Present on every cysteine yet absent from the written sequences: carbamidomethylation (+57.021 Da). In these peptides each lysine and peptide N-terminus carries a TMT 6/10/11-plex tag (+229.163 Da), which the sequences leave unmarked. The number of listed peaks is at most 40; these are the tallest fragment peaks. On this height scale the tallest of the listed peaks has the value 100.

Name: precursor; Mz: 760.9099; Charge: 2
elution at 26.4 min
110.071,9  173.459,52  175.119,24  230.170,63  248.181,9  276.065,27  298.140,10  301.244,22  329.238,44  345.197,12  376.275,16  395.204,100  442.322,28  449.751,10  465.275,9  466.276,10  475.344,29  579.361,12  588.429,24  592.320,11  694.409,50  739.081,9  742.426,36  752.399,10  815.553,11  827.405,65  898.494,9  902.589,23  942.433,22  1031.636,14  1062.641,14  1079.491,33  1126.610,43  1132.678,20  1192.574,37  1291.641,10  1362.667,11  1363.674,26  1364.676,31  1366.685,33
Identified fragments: 175.119 -> y1; 395.204 -> y3; 827.405 -> y7; 942.433 -> y8; 1079.491 -> y9; 1192.574 -> y10; 329.238 -> b1; 442.322 -> b2; 694.409 -> b4; 898.494 -> b6; 449.751 -> b6(2+); 1126.610 -> b8; 592.320 -> b9(2+); 301.244 -> a1; 752.399 -> precursor-NH3(2+); 110.071 -> H immonium; 230.170 -> whole tag
Candidates, best first:
* VLHDFGLDGYR (0.99)
Mods: only the fixed ones | Molecular formula: C67[13C]4H106N17[15N]O19 | Calculated monoisotopic mass: 1519.7986 Da | Precursor mass error: +4.4 ppm | Share of listed intensity explained: 56% | Protein: Sperm acrosome membrane-associated protein 3 (SPACA3, Q8IXA5) | Protein positions: 98-108 | Observed mass: 1519.805 Da | Order not shown by the fragments: F5-G6, L7-D8

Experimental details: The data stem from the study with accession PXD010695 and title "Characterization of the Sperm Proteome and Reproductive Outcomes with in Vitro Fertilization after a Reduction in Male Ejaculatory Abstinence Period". The biological source of the sample is Homo sapiens. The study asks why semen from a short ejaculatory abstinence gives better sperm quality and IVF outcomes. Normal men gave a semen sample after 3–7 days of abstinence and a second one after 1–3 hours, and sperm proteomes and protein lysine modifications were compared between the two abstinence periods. Experimental condition: material: sperm from semen; clinical group: normal. Protease used: trypsin. Data were collected with HCD fragmentation on Orbitrap Fusion.